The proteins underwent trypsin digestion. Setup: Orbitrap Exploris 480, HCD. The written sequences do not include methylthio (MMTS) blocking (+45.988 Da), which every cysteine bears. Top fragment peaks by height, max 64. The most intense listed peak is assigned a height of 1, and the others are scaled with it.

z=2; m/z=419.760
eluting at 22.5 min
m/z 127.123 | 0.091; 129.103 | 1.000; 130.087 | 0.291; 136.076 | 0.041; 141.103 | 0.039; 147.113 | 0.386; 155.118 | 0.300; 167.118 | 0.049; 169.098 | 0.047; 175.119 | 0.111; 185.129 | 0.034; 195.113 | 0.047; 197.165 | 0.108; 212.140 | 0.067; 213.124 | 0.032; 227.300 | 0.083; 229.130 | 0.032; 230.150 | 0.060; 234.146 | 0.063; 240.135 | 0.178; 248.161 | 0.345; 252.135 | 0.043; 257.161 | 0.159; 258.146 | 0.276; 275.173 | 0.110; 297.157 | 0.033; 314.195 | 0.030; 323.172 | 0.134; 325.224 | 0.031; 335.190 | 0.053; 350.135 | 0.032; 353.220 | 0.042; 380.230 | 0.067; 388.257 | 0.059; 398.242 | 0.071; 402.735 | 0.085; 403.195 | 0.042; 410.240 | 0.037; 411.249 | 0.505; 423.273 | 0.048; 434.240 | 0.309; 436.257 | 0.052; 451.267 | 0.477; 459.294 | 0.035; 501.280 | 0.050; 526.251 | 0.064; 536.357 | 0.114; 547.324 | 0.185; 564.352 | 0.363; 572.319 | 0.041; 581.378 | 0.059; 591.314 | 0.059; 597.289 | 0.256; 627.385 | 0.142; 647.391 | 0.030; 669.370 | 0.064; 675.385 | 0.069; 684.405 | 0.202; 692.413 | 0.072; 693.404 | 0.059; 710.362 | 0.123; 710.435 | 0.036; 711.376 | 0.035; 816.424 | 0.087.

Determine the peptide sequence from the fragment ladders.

The precursor's neutral mass is 837.505 Da, given m/z 419.760 and charge 2+.

y series, reading in from the C-terminus, initial value water plus a proton (19.018):
y1 147.113: +128.095 = K
y2 275.173: +128.060 = Q
y3 388.257: +113.084 = L/I
y4 459.294: +71.037 = A
y6 627.385: +168.091 = perhaps A + P (order unknown)
y7 684.405: +57.020 = G
Beyond the last y ion, up to the whole peptide (MH+): 154.11 = K with the terminal +26.02

b ladder (N-terminus first), start = proton (1.007):
b1 155.118: +154.111 = K with the terminal +26.02
b2 212.140: +57.022 = G
b4 380.230: +168.090 = perhaps A + P (order unknown)
b5 451.267: +71.037 = A
b6 564.352: +113.085 = L/I
b7 692.413: +128.061 = Q
Last b ion to whole peptide (MH+, less water): 128.09 = K

Partial sequence: (+26.02)-KG[168.090]ALQK. I and L are not distinguished.

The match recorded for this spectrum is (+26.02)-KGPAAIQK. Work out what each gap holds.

168.090 = PA (calculated 168.090)
Total: 837.507 Da calculated, 837.505 Da from the precursor.

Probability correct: 0.90
Fragment ions:
* 127.123 = a1
* 129.103 = y1-H2O
* 130.087 = y1-NH3
* 141.103 = PA-CO internal
* 147.113 = y1
* 155.118 = b1
* 169.098 = PA internal
* 185.129 = AI internal
* 195.113 = b2-NH3
* 212.140 = b2
* 230.150 = y4++
* 240.135 = PAA internal
* 257.161 = y2-H2O
* 258.146 = y2-NH3
* 275.173 = y2
* 297.157 = GPAA internal
* 314.195 = y6++
* 353.220 = PAAI internal
* 380.230 = b4
* 388.257 = y3
* 411.249 = parent-NH3++
* 423.273 = a5
* 434.240 = b5-NH3
* 451.267 = b5
* 459.294 = y4
* 536.357 = a6
* 547.324 = b6-NH3
* 564.352 = b6
* 627.385 = y6
* 675.385 = b7-NH3
* 684.405 = y7
* 692.413 = b7